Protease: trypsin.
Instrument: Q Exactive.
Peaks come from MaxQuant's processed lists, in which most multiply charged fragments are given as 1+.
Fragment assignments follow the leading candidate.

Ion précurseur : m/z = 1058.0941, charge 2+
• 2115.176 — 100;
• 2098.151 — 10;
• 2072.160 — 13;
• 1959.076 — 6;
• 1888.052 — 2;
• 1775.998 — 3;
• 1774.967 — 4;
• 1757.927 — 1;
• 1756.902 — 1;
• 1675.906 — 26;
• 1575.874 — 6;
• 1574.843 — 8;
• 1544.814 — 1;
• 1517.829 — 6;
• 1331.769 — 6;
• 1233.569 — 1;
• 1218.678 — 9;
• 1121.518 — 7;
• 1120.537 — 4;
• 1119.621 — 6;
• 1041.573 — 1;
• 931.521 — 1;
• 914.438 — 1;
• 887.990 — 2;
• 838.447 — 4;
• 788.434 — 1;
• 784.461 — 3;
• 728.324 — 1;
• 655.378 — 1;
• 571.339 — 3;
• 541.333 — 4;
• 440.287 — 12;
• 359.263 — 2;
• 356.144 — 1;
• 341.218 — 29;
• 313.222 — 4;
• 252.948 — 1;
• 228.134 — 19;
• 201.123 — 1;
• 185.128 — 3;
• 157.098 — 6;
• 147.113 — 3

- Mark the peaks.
  y1 +K (147.113), y3 +LV (359.263), y5 +PD (571.339), y7 +GR (784.461), y8 +F (931.521), y10 +ST (1119.621), y11 +V (1218.678), y12 +I (1331.769), y14 +GE (1517.829), y15 +G (1574.843), y16 +T (1675.906), y16^2+ (838.447), y17 +V (1774.967), y17^2+ (887.990), y18 +L (1888.052), y19 +A (1959.076), b1 +[+43.0058]-L (157.098), b2 +A (228.134), b3 +L (341.218), b4 +V (440.287), b5 +T (541.333), b7 +GG (655.378), b15 (1544.814), b17 +PD (1756.902), y17-NH3 (1757.927), a3 (313.222), p (2115.176), int. AL (185.128), int. VT (201.123)

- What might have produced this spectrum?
  1) [+43.0058]-LALVTGGEIVSTFGRPDLVK: very likely, 90%

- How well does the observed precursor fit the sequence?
  Computed m/z 1058.0941, giving 0.0 ppm error.

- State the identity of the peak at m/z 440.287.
  The peak at m/z 440.287 is b4: the first 4 residues (LALV), charge 1+.

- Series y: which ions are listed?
  y1, y3, y5, y7, y8, y10, y11, y12, y14, y15, y16, y17, y18 and y19.

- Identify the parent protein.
  T-complex protein 1 subunit beta (NEMVEDRAFT_v1g191440, A7SMT1), residues 321 to 340 (not unique: other genes encoding it, 1).